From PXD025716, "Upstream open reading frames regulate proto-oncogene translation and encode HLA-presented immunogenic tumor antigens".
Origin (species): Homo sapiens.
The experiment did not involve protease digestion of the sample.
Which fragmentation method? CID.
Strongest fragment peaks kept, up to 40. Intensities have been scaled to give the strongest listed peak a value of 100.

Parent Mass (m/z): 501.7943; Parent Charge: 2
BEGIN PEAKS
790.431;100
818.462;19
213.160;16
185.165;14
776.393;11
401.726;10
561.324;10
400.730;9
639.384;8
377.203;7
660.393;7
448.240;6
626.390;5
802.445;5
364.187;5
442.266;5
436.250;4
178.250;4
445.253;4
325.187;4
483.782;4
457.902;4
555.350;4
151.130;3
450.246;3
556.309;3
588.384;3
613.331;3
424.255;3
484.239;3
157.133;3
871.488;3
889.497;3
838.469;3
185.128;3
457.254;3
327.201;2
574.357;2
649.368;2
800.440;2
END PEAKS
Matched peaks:
377.203,y3 +KTE
448.240,y4 +A
561.324,y5 +L
818.462,y7 +KE
889.497,y8 +A
445.253,y8^2+
185.128,b2 +LA
442.266,b4 +KE
555.350,b5 +L
626.390,b6 +A
400.730,y7-18^2+
871.488,y8-18
436.250,y8-18^2+
424.255,b4-18
157.133,a2
Candidate: LAKELAKTE
Est. probability: 0.80
Also possible: ALSAVIATEK 0.10
The evidence is split between these peptides.
Precursor neutral mass: 1001.574 Da